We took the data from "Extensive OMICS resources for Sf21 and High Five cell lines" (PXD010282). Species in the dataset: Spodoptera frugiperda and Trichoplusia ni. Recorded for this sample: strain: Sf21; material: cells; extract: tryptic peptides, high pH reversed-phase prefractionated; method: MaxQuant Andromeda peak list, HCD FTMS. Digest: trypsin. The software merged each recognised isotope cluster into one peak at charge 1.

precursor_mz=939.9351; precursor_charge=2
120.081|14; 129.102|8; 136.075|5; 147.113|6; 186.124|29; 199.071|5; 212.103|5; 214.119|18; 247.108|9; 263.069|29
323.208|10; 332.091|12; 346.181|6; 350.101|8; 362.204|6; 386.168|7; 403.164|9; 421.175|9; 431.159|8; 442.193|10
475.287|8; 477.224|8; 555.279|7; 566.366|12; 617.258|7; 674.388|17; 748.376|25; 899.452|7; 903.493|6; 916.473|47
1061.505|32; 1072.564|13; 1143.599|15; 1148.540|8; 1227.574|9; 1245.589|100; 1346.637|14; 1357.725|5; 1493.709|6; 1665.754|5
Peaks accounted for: {"346.181": "y3", "477.224": "y4", "748.376": "y7", "1061.505": "y10", "1148.540": "y11", "1245.589": "y12", "1346.637": "y13", "1493.709": "y14", "1665.754": "y16", "214.119": "b2", "386.168": "b4", "1227.574": "y12-18", "617.258": "b6-17", "186.124": "a2", "421.175": "int. GDFT", "120.081": "immonium F"}
Top hit: NVGDFTPSPTDSAIMNGR [0.99]
Formula: C78H123N23O29S
Mass error: -1.1 ppm
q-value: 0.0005
Order taken from the database: N1-V2, G3-D4, P9-D11, S12-I14, N16-R18